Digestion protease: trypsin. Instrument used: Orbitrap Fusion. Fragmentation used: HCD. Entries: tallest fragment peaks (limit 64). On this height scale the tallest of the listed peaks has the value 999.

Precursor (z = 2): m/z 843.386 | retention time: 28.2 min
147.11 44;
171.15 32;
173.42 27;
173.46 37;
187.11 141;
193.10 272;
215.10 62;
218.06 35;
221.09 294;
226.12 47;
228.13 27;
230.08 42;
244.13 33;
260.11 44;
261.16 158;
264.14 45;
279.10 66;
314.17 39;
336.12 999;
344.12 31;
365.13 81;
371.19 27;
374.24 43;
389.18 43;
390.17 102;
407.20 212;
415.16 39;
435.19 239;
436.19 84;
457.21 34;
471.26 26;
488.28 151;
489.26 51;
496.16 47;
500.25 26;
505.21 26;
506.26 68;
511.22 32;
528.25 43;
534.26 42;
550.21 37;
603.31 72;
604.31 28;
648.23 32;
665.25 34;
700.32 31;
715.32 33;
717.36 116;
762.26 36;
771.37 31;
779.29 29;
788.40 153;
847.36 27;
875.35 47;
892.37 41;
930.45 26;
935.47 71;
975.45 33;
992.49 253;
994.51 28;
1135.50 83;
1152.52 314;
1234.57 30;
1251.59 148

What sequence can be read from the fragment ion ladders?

Precursor (2+) at m/z 843.386: neutral mass 1684.757 Da.

y ions, from the C-terminus, starting at water plus a proton (19.018):
y1 147.11: +128.09 = K
y2 261.16: +114.05 = N
y3 374.24: +113.08 = L/I
y4 488.28: +114.04 = N
y5 603.31: +115.03 = D
y6 717.36: +114.05 = N
y7 788.40: +71.04 = A
y8 935.47: +147.07 = F
y9 992.49: +57.02 = G
y10 1152.52: +160.03 = C(+57.02)
y11 1251.59: +99.07 = V
MH+ minus the last y ion: 434.17 = a stretch of undetermined residues

b ions, from the N-terminus, starting at a proton (1.007):
b2 221.09: +220.08 = a gap consistent with G + Y
b3 336.12: +115.03 = D
b4 435.19: +99.07 = V
b5 534.26: +99.07 = V

Reading, N- to C-terminus: (220.08 Da)DVVC[Carbamidomethyl]GFANDNLNK (unresolved stretches are given as masses). Leu and Ile weigh the same, so both are written L.

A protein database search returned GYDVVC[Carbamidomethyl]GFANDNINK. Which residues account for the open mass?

220.08: GY, 220.085 by calculation
Total: 1684.752 Da calculated, 1684.757 Da from the precursor.

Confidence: almost certain, 99%
Identified fragments:
| m/z | ion |
|---|---|
| 147.11 | y1 |
| 187.11 | internal-DV-CO |
| 193.10 | a2 |
| 215.10 | internal-DV |
| 218.06 | internal-C[Carbamidomethyl]G |
| 221.09 | b2 |
| 228.13 | internal-NI |
| 230.08 | internal-ND |
| 244.13 | y2-NH3 |
| 260.11 | internal-VC[Carbamidomethyl] |
| 261.16 | y2 |
| 279.10 | internal-YD |
| 314.17 | internal-DVV |
| 336.12 | b3 |
| 344.12 | internal-NDN |
| 365.13 | internal-C[Carbamidomethyl]GF |
| 374.24 | y3 |
| 407.20 | a4 |
| 435.19 | b4 |
| 457.21 | internal-NDNI |
| 471.26 | y4-NH3 |
| 488.28 | y4 |
| 506.26 | a5 |
| 534.26 | b5 |
| 603.31 | y5 |
| 700.32 | y6-NH3 |
| 717.36 | y6 |
| 771.37 | y7-NH3 |
| 788.40 | y7 |
| 935.47 | y8 |
| 975.45 | y9-NH3 |
| 992.49 | y9 |
| 1135.50 | y10-NH3 |
| 1152.52 | y10 |
| 1234.57 | y11-NH3 |
| 1251.59 | y11 |